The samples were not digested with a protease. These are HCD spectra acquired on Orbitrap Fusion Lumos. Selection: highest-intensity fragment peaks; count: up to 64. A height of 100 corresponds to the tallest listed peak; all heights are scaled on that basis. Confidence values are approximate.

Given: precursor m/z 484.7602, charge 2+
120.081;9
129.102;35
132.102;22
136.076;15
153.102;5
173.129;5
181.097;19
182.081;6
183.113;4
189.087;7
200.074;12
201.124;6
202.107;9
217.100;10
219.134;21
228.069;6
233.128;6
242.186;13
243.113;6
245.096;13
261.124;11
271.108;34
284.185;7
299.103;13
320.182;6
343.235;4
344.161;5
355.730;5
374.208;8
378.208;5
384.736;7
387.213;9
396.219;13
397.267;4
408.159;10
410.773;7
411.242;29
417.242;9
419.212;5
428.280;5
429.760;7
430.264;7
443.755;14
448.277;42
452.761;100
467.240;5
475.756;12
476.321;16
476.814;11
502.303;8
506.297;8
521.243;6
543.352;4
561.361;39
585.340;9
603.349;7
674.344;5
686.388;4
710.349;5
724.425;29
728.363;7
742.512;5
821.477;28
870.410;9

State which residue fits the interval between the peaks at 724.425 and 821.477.
A difference of 97.052 is observed; it matches proline (P), residue mass 97.053.

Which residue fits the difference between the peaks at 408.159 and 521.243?
Spacing 113.084 -> leucine or isoleucine (L/I), residue mass 113.084.

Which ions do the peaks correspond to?
y1 at 132.102, imm(Y) at 136.076, b2-64 at 181.097, y2-18 at 201.124, a2 at 217.100, y2 at 219.134, b2 at 245.096, y3 at 320.182, internal IKT at 343.235, b3-64 at 344.161, internal PYI at 374.208, b3 at 408.159, y7^2 at 411.242, b7^2 at 419.212, y4-18 at 430.264, y4 at 448.277, prec-64^2 at 452.761, prec-18^2 at 475.756, internal PYIK at 502.303, internal YIKT at 506.297, b4 at 521.243, y5-18 at 543.352, y5 at 561.361, b5-64 at 585.340, internal PYIKT at 603.349, b6-64 at 686.388, y6 at 724.425, y7 at 821.477

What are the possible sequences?
- M[+15.9949]PYIKTSL 0.99

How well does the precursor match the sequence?
Since the calculated m/z is 484.7597, the error works out to +1.0 ppm.

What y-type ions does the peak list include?
y1, y2, y3, y4, y5, y6 and y7.

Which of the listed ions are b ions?
b2, b3, b4 and b7.